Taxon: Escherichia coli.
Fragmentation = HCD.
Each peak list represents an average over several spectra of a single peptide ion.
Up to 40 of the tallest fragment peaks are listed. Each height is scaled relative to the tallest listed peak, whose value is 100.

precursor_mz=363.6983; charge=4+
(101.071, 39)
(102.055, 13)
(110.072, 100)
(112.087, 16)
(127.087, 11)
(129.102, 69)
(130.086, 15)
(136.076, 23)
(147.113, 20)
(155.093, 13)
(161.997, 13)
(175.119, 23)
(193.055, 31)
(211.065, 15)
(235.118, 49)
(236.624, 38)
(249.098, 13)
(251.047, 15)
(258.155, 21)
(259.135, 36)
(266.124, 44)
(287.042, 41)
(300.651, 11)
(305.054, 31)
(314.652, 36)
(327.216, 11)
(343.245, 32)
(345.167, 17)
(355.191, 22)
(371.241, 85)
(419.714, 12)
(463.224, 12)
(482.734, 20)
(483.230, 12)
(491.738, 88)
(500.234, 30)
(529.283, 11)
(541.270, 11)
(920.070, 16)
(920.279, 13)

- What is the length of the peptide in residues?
  12 residues.

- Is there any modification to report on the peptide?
  No, there is none to report.

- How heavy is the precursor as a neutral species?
  Evaluating 4 × (m/z − 1.00728) gives 1450.764 Da.

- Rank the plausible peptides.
    RTLVGSEYNTRR 0.99

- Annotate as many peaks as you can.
  102.055 is immonium E, 112.087 is immonium R-NH3, 136.076 is immonium Y, 175.119 is y1, 258.155 is b2, 343.245 is a3, 355.191 is y5 2+, 371.241 is b3, 419.714 is y6 2+, 463.224 is y7 2+, 482.734 is y8-H2O 2+, 483.230 is y8-NH3 2+, 491.738 is y8 2+, 529.283 is y4-NH3, 541.270 is y9 2+

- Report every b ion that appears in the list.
  b2 and b3.

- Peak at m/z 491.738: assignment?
  The identity of the m/z 491.738 peak is y8 2+: the last 8 residues (GSEYNTRR), charge 2+.

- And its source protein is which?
  Galactokinase (galK, P0A6T3), residues 216 to 227.

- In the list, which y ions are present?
  y1, y5, y6, y7, y8 and y9.